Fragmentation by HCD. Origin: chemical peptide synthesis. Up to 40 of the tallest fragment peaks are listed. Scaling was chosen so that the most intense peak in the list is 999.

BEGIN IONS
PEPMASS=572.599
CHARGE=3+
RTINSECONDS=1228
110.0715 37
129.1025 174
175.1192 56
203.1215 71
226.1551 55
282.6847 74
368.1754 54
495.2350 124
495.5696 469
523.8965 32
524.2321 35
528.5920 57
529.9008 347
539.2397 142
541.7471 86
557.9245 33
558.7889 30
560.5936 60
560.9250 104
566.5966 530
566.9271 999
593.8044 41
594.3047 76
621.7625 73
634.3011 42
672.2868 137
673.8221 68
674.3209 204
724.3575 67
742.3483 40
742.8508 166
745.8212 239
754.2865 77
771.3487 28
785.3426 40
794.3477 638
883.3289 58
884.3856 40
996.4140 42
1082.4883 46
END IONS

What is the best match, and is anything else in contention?
KPFTC[+57.0215]PTC[+57.0215]GKGFC[+57.0215]R (confidence 99%)

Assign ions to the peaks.
175.1192 y1
226.1551 b2
529.9008 y13+++
539.2397 y4
541.7471 y9++
566.5966 precursor-H2O+++
566.9271 precursor-NH3+++
621.7625 y10++
634.3011 b5
672.2868 y11++
724.3575 y6
745.8212 y12++
785.3426 y13-H2O++
794.3477 y13++
884.3856 y7
1082.4883 y9